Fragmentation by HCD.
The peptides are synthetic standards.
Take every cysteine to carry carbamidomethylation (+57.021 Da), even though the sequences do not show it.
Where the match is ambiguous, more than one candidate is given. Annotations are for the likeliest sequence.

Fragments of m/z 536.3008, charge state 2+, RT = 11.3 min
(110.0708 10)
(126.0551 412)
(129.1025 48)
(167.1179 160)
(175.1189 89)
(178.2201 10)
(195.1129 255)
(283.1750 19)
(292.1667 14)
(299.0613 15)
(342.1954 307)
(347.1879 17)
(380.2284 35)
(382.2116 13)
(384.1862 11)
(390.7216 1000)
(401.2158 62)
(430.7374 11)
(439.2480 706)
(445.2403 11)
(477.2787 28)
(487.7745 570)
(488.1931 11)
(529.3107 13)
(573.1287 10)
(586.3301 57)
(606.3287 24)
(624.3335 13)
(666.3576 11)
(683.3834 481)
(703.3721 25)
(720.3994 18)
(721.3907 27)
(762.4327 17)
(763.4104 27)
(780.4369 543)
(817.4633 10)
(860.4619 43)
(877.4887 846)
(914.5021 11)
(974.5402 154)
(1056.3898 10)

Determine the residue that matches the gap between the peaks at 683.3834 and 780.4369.
Taking the difference yields 97.0535, in agreement with proline (P), residue mass 97.0528.

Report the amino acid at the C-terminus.
R = arginine.

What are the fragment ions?
y1 +R 175.1189, y3 +PE 401.2158, y4 +K 529.3107, y5 +G 586.3301, y6 +P 683.3834, y6++ 342.1954, y7 +P 780.4369, y7++ 390.7216, y8 +P 877.4887, y8++ 439.2480, y9 +P 974.5402, y9++ 487.7745, b2 +PP 195.1129, b3 +P 292.1667, y3-NH3 384.1862, y6-NH3 666.3576, y7-H2O 762.4327, y7-NH3 763.4104, y7-NH3++ 382.2116, y8-NH3 860.4619, y8-NH3++ 430.7374, a2 167.1179, PGK internal 283.1750, PPGK internal 380.2284, PPPGK internal 477.2787, PPGKPE internal 606.3287

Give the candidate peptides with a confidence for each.
PPPPPGKPER (confidence 99%)

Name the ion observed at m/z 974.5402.
m/z 974.5402 is y9: the last 9 residues (PPPPGKPER), charge 1+.